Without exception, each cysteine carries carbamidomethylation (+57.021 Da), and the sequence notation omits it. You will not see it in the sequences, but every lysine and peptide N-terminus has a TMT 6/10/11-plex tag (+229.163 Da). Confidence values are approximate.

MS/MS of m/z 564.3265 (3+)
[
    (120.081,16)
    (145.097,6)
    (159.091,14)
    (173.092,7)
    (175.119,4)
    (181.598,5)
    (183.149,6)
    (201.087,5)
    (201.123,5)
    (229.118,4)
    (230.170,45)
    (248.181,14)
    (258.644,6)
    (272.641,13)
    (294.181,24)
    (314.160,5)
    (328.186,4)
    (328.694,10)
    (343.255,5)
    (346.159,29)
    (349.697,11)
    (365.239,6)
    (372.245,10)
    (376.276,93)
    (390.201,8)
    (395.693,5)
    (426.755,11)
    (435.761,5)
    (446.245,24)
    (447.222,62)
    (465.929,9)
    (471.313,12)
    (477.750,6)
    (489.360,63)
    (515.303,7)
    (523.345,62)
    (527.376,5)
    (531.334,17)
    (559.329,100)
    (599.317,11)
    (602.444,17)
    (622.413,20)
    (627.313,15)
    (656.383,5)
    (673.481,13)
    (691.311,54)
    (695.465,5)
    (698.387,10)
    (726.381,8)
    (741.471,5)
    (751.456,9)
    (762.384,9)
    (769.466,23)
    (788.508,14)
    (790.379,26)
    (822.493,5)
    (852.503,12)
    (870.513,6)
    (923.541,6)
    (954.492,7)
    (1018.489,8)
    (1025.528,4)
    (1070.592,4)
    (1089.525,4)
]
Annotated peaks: 230.17 (cleaved tag), 328.19 (int(VLD)), 376.28 (y1), 390.20 (b1), 447.22 (b2), 489.36 (y2), 602.44 (y3), 627.31 (b4-CH4SO), 673.48 (y4), 691.31 (b4), 726.38 (b5-CH4SO), 762.38 (a5), 788.51 (y5), 790.38 (b5), 954.49 (b7-CH4SO), 1018.49 (b7), 1025.53 (b8-CH4SO), 1089.53 (b8)
Putative peptide: CGPM(ox)VLDALIK
Estimated confidence: 0.99
Modifications: oxidation on M4 | Formula: C69[13C]8H133N15[15N]2O20S2 | Monoisotopic mass: 1689.9563 Da | Precursor mass error: +0.8 ppm | Intensity explained: 44% | Bonds covered: 9 of 10 | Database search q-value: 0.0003 | Precursor neutral mass: 1689.958 Da | Stretches of unproven order: P3-M4

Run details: Sample source (organism): Rattus norvegicus. Recorded for this sample: material: whole brain. Protein cleavage by trypsin. Note that the data were acquired on Orbitrap Fusion with HCD fragmentation.